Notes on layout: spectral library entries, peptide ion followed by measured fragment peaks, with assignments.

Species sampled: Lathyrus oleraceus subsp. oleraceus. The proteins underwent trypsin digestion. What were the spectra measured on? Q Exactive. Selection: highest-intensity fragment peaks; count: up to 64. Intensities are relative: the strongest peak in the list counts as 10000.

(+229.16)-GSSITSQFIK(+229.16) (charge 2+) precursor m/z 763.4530
120.081(322) immonium F
173.150(357)
186.153(471)
188.160(156)
216.098(162)
222.157(140)
229.166(100)
230.170(3179) whole tag
248.180(105)
253.247(10000)
255.250(6826)
257.261(3037)
259.197(231) a_1
259.267(1631)
287.191(555) b_1
309.244(123)
317.145(116) TSQ internal
334.244(110)
346.229(710) a_2
349.303(113)
363.166(120) SQF internal
374.223(735) b_2
376.275(2423) y_1
431.245(129)
433.260(776) a_3
441.311(173)
443.244(272) b_3-H2O
461.256(1899) b_3
489.360(977) y_2
546.344(1246) a_4
556.329(231) b_4-H2O
574.340(1222) b_4
631.359(202)
636.427(866) y_3
647.393(238) a_5
657.378(146) b_5-H2O
675.386(1093) b_5
718.392(102)
734.426(252)
744.409(365) b_6-H2O
747.465(247) y_4-NH3
754.949(123)
779.446(794)
851.519(660) y_5
860.465(112)
862.482(566) a_7
872.468(684) b_7-H2O
890.479(1936) b_7
952.567(501) y_6
1009.550(627) a_8
1037.547(1189) b_8
1065.645(119) y_7
1122.638(135) a_9
1150.625(363) b_9
1152.686(119) y_8
1296.743(345)
1352.769(266)
1354.751(136)
1367.772(218)
1369.768(205)
1370.784(1620)
1417.326(116)
1525.903(2930) prec
Certainty: 99%

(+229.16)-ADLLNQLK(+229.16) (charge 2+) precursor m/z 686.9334
110.071(950)
120.081(810)
136.075(224)
173.149(439)
175.119(541)
186.087(174)
186.153(411)
188.160(237)
212.103(124)
228.134(139)
230.170(4585) whole tag
235.119(122)
243.109(169)
248.180(716)
253.247(10000)
255.249(7075)
257.124(132)
257.258(4065)
259.265(3093)
273.212(681) a_1
301.207(763) b_1
311.238(179)
315.259(149)
317.176(226)
343.254(150)
351.312(124)
356.194(165) LNQ internal
375.272(146)
376.275(2347) y_1
386.259(142)
415.230(149)
416.234(3750) b_2
441.312(132)
457.325(135)
489.360(915) y_2
500.258(199)
501.324(306) a_3
523.228(149)
529.318(1674) b_3
577.346(131)
600.390(157) y_3-NH3
603.402(303)
614.406(261) a_4
617.417(356) y_3
642.402(916) b_4
678.421(178) prec-NH3^2
711.423(122)
714.435(190) y_4-NH3
731.462(706) y_4
756.446(945) b_5
773.472(423)
802.417(314)
844.544(298) y_5
856.509(364) a_6
884.502(756) b_6
957.630(376) y_6
1067.573(141)
1072.661(160) y_7
1105.297(126)
1176.809(135)
1200.714(261)
1215.734(346)
1217.744(1055)
1372.855(2590) prec
Certainty: 99%

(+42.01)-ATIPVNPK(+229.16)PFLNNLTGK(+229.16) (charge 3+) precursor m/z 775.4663
110.072(524)
120.081(803) immonium F
155.082(403)
169.097(357)
169.134(4531) PV-CO internal
186.153(386)
187.108(330) a_2
187.144(818)
188.160(498)
197.092(3633) b_2-H2O
197.129(2629) PV internal
214.119(340) VN internal
215.103(3533) b_2
217.133(996) PF-CO internal
226.118(308)
229.093(449) NN internal
230.170(10000) whole tag
245.128(1132) PF internal
248.181(840)
253.248(8438)
257.263(8042)
259.267(5337)
282.181(1492)
300.191(709) a_3
310.176(1658) b_3-H2O
313.244(818)
328.186(746) b_3
342.177(479) LNN internal
351.312(358)
358.212(450) PFL internal
376.276(2294) y_1
386.260(6357)
427.323(878) PK(+229.16)-CO internal
433.297(4338) y_2
455.318(2629) PK(+229.16) internal
457.326(420)
472.257(392) PFLN internal
501.255(309)
525.372(309)
534.345(6841) y_3
552.331(542)
569.361(2035) NPK(+229.16) internal
621.334(3032)
647.428(1827) y_4
668.429(446) VNPK(+229.16) internal
699.382(331) PFLNNL internal
699.439(612) PK(+229.16)PF internal
737.484(1209)
761.470(1536) y_5
765.481(1918) PVNPK(+229.16) internal
784.526(422)
812.522(426) PK(+229.16)PFL internal
858.486(508) y_6-NH3
875.516(1556) y_6
926.572(818) PK(+229.16)PFLN internal
988.601(817) y_7
1040.610(424)
1135.673(304) y_8
1215.695(600) y_9-NH3
1232.724(4702) y_9
1589.979(936) y_10
1670.000(1032) y_11-NH3
1687.031(4160) y_11
1801.073(1145) y_12
Certainty: 99%

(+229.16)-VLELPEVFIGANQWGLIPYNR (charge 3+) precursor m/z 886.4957
110.072(1281)
114.708(577)
120.081(6904) immonium F
136.076(1127) immonium Y
142.809(681)
142.915(573)
145.082(587) y_2^2
149.098(574)
154.637(623)
157.108(669) y_1-H2O
173.199(815)
175.119(2720) y_1
182.723(695)
208.342(942)
227.103(1750) PE internal
230.170(6182) whole tag
233.128(1882) PY-CO internal
243.109(1198) NQ internal
253.247(7026)
255.252(4919)
257.262(4219)
259.267(2316)
261.122(1089) PY internal
268.508(997)
284.438(1083)
289.162(1129) y_2
301.242(1724) a_1
303.020(983)
312.170(1521)
326.173(1835) PEV internal
329.239(1137) b_1
376.276(1180)
442.322(1453) b_2
505.314(1740)
515.226(1500)
532.252(1527) y_4-NH3
549.278(9312) y_4
571.364(7910) b_3
662.362(1862) y_5
673.949(1462)
684.449(10000) b_4
742.962(1333)
910.544(5913) b_6
1009.609(3625) b_7
1018.551(2124) y_8
1176.825(2487)
2524.510(2607)
Certainty: 99%

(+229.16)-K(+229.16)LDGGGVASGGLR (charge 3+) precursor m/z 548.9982
110.072(433)
112.087(193) immonium R-NH3
116.071(267)
143.118(196)
158.092(606) y_1-NH3
173.149(386)
175.119(1396) y_1
186.153(290)
188.160(389)
230.170(4426) whole tag
247.196(535)
248.180(195)
253.248(10000)
255.253(8110)
257.260(6528)
259.267(3425)
294.217(427) b_1^2
301.244(584)
328.197(273) y_3-NH3
329.239(328)
336.762(292)
365.238(246)
372.280(319)
376.275(662)
393.233(292)
402.246(288) y_4
430.302(200)
432.312(320)
463.309(223)
465.294(206) b_5^2
479.808(338)
489.277(391) y_5
540.340(191)
559.432(1147) a_1
560.313(377) y_6
613.368(223) b_9-H2O^2
660.417(280)
679.395(302) b_11^2
703.406(192)
717.535(192)
736.926(183)
773.430(238) y_9
815.540(3025) b_3
830.446(2372) y_10
940.528(313)
942.557(523)
945.472(803) y_11
986.604(2856) b_6
1057.675(1698) a_7
1058.561(513) y_12
1085.673(2045) b_7
1156.708(1602) b_8
1243.734(399) b_9
1282.752(402) b_10-H2O
1300.766(264) b_10
1314.707(316)
1317.737(192)
1318.716(242)
1330.732(802)
1334.752(585)
1336.744(513)
1487.852(1076)
1489.863(2063)
1644.974(2593) prec
Certainty: 99%

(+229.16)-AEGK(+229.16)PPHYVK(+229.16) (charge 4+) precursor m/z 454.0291
110.072(641) immonium H
136.076(963) immonium Y
173.150(111)
175.119(152)
186.153(103)
188.160(107)
207.124(165) PH-CO internal
230.170(2539) whole tag
235.119(114) PH internal
235.144(150)
247.196(120)
248.181(291)
253.248(3218)
255.255(2932)
257.262(2340)
259.268(1748)
273.213(188) a_1
301.208(279) b_1
313.243(410)
330.270(157)
376.275(1715) y_1
383.237(112)
408.270(185)
415.286(129) GK(+229.16) internal
421.762(100)
422.267(452)
430.249(509) b_2
433.309(115)
475.344(1350) y_2
487.271(349) b_3
504.298(298)
559.433(688)
587.429(315)
601.389(132)
638.407(884) y_3
687.401(139)
748.472(157)
755.516(107)
772.477(622)
775.468(106) y_4
816.534(2693) a_4
826.518(408) b_4-H2O
844.528(10000) b_4
863.616(126)
897.593(173)
906.599(933)
941.581(550) b_5
1001.642(202)
1009.627(374)
1131.700(150)
1147.698(634) a_7
1175.689(347) b_7
1202.779(359)
1204.783(527)
1358.897(1060)
Certainty: 99%